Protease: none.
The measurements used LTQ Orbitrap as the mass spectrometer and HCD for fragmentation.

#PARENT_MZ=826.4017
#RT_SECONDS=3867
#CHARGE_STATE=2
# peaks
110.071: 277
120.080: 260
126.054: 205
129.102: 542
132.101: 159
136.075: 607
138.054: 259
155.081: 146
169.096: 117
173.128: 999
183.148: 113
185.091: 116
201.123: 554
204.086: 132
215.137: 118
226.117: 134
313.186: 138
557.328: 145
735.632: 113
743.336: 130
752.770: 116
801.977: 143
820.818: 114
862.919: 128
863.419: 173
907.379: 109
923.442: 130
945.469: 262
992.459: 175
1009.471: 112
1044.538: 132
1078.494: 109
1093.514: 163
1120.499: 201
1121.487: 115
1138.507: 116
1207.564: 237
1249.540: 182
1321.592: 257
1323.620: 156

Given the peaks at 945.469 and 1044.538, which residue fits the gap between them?
A gap of 99.069 fits valine (V), residue mass 99.068.

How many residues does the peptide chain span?
Residue count: 14.

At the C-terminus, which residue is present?
Leucine or isoleucine, symbol L/I.

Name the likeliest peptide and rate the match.
  SLEDYVRETNNQAL | 99%

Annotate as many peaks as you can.
y1 (132.101), y8 (945.469), y9 (1044.538), b2 (201.123), b7 (863.419), b8 (992.459), b9 (1093.514), b10 (1207.564), b11 (1321.592), y3-H2O (313.186), a2 (173.128), immonium Y (136.075)

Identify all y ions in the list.
y1, y8 and y9.

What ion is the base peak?
m/z 173.128 = a2; the first 2 residues (SL), charge 1+, minus CO.

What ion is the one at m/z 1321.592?
The peak at m/z 1321.592 is b11: the first 11 residues (SLEDYVRETNN), charge 1+.